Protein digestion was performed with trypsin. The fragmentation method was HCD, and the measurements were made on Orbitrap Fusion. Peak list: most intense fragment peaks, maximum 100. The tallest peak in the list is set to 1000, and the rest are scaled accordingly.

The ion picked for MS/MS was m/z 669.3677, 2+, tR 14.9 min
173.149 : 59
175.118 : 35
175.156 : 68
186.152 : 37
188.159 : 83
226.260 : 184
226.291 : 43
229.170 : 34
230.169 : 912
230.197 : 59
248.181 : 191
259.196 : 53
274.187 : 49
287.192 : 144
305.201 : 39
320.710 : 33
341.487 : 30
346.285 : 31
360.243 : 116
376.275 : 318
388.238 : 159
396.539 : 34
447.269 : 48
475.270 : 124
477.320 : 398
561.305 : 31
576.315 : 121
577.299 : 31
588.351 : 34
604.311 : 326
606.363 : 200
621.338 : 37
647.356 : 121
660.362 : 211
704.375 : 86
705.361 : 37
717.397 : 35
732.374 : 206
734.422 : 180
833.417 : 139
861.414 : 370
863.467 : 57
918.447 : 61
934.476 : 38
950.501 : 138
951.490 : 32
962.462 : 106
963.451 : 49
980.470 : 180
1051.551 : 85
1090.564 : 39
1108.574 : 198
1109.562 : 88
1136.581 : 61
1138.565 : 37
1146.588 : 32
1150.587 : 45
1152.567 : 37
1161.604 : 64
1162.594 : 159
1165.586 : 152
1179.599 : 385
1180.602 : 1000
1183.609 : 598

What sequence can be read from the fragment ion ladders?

Precursor neutral mass is 1336.721 Da (m/z 669.3677, charge state 2+).

The y series goes from the C-terminus, and its starting value is water plus a proton (19.018):
y1 376.275: +357.257 = K(+229.16)
y2 477.320: +101.045 = T
y3 606.363: +129.043 = E
y4 734.422: +128.059 = Q
y5 863.467: +129.045 = E
y6 950.501: +87.034 = S
y7 1051.551: +101.050 = T
Delta (MH+ - last y): 286.18 = G with the terminal +229.16

For the b series, read from the N-terminus and start from a proton (1.007):
b1 287.192: +286.185 = G with the terminal +229.16
b2 388.238: +101.046 = T
b3 475.270: +87.032 = S
b4 604.311: +129.041 = E
b5 732.374: +128.063 = Q
b6 861.414: +129.040 = E
b7 962.462: +101.048 = T
Delta (MH+ - H2O - last b): 357.26 = K(+229.16)

The matching peptide is (tmt)-GTSEQETK(tmt); 1336.724 Da is its calculated mass.

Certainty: firm
Ions assigned:
376.275,y1
477.320,y2
606.363,y3
734.422,y4
863.467,y5
950.501,y6
1051.551,y7
287.192,b1
388.238,b2
475.270,b3
604.311,b4
732.374,b5
861.414,b6
962.462,b7
588.351,y3-H2O
717.397,y4-NH3
259.196,a1
360.243,a2
447.269,a3
576.315,a4
704.375,a5
833.417,a6
660.362,prec-H2O(2+)
230.169,cleaved tag